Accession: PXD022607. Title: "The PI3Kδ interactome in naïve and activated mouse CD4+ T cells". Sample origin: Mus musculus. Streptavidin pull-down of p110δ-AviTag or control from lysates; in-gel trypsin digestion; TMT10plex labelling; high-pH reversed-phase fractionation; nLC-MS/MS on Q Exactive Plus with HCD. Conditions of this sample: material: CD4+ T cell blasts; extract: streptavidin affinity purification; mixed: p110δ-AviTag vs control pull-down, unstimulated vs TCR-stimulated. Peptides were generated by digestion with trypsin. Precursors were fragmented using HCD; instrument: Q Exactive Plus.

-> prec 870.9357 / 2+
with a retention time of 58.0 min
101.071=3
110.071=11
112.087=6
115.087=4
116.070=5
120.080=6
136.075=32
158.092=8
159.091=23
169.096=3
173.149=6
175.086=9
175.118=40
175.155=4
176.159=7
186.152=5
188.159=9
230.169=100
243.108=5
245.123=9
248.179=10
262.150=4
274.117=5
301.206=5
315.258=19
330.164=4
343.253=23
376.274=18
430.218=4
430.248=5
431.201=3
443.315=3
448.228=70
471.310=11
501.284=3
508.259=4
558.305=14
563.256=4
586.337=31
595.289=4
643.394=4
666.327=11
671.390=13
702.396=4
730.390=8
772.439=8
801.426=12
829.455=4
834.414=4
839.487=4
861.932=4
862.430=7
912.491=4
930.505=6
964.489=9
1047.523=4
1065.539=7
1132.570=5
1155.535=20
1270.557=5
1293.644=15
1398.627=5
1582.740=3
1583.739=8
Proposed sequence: [TMT6plex]-LQDGSAYTIDWSR
Estimated confidence: 0.99
Alternative assignments: nothing close
PTMs: a TMT 6/10/11-plex tag on the N-terminus
Elemental formula: C74[13C]4H118N19[15N]O25
Calculated monoisotopic mass: 1739.8682 Da
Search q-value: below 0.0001
Protein match: Leukocyte receptor cluster member 8 homolog (Leng8, Q8CBY3)
Position in protein: 326-338
Protein's organism: Mus musculus
Measured neutral mass: 1739.857 Da
Annotation: 175.12 -> y1, 262.15 -> y2, 448.23 -> y3, 563.26 -> y4, 1155.54 -> y10, 1270.56 -> y11, 1398.63 -> y12, 343.25 -> b1, 471.31 -> b2, 586.34 -> b3, 730.39 -> b5, 801.43 -> b6, 964.49 -> b7, 1065.54 -> b8, 1293.64 -> b10, 158.09 -> y1-NH3, 245.12 -> y2-NH3, 430.22 -> y3-H2O, 431.20 -> y3-NH3, 1047.52 -> b8-H2O, 315.26 -> a1, 443.32 -> a2, 702.40 -> a5, 861.93 -> precursor-H2O 2+, 862.43 -> precursor-NH3 2+, 274.12 -> int(WS), 330.16 -> int(TID), 101.07 -> Imm-Q, 112.09 -> Imm-R-NH3, 136.08 -> Imm-Y, 159.09 -> Imm-W, 230.17 -> cleaved tag